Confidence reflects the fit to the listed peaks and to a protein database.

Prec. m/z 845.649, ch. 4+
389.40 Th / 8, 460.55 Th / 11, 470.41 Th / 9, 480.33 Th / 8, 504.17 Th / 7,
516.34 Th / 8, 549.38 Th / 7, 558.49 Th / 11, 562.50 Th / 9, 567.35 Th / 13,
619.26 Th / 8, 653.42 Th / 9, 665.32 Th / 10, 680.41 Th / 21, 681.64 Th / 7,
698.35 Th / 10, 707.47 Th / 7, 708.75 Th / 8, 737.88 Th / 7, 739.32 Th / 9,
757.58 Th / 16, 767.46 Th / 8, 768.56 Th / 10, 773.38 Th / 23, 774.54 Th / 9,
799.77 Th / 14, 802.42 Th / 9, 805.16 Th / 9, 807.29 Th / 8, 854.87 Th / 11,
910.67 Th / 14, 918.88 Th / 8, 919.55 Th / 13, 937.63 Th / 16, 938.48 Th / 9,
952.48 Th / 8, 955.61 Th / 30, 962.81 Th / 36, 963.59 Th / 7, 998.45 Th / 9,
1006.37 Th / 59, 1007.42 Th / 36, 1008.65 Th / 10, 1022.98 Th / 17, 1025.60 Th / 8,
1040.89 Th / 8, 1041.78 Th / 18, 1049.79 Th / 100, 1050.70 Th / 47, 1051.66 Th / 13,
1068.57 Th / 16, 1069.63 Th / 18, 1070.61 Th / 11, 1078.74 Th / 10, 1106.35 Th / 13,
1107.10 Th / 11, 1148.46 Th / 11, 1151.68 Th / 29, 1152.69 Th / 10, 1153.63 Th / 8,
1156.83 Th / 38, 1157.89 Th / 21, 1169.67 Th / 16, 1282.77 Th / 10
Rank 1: KSTYSLSSTLTLSSSEYQSHNAYAC(pam)EVSHK
Confidence in the match: 70%
Close rivals: none
Measured neutral mass: 3378.567 Da
What each peak is:
y4+	470.41
b4+	480.33
y8++	504.17
b5-H2O+	549.38
b5+	567.35
b6+	680.41
y19+++	737.88
b7+	767.46
y6+	773.38
y6+ M+1	774.54
y15++ or b17++	918.88
b9+	955.61
y16++	962.81
y17++	1006.37
y18++	1049.79
b10+	1068.57
y19++	1106.35
b11-H2O+ or b21++	1151.68
y20++	1156.83
b11+	1169.67
b12+	1282.77

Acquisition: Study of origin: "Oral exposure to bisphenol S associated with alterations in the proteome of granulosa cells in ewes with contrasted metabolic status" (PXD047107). Sample: Ovis aries. Sample details: strain: Ile-de-France; material: granulosa cells from preovulatory follicles; fraction: gel band 4. The sample was digested using trypsin. Measured on LTQ Orbitrap Velos. The fragment scans are low resolution (about ±0.5 m/z).